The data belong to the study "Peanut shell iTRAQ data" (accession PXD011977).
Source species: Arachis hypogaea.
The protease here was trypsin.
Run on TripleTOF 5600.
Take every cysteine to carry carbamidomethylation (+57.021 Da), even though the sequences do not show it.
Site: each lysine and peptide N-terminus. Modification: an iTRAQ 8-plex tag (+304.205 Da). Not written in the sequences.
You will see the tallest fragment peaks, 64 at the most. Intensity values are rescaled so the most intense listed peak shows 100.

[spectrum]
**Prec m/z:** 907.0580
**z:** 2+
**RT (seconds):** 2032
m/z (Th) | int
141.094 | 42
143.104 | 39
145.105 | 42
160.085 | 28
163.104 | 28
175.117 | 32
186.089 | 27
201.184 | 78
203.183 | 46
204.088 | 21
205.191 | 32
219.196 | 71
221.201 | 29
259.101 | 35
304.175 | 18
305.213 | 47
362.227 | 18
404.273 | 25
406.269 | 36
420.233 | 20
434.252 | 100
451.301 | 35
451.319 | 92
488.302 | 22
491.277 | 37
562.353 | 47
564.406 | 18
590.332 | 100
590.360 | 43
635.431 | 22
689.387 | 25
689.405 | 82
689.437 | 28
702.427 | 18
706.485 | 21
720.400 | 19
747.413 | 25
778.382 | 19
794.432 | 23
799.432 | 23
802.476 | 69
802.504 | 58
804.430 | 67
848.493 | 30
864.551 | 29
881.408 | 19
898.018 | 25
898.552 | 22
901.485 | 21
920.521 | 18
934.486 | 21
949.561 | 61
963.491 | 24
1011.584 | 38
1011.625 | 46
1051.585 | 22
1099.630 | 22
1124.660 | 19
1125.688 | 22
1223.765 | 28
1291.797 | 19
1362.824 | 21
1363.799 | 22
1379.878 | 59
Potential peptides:
- EGVVIFTGALAK | confident, 98%
Mods: only the fixed ones
Monoisotopic mass: 1812.0970 Da
Matched intensity: 35%
Backbone bonds with an ion: 9 of 11
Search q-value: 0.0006
Observed mass: 1812.101 Da
Order not fixed by the main ion series: T7-G8, L10-A11
Identified fragments:
305.213	whole tag
434.252	b1
451.319	y1
491.277	b2
562.353	a3
635.431	y3
689.405	b4
689.437	y4-17
706.485	y4
802.504	b5
864.551	y6
898.552	p-17^2
949.561	b6
1011.625	y7
1223.765	y9
1362.824	y11-17
1379.878	y11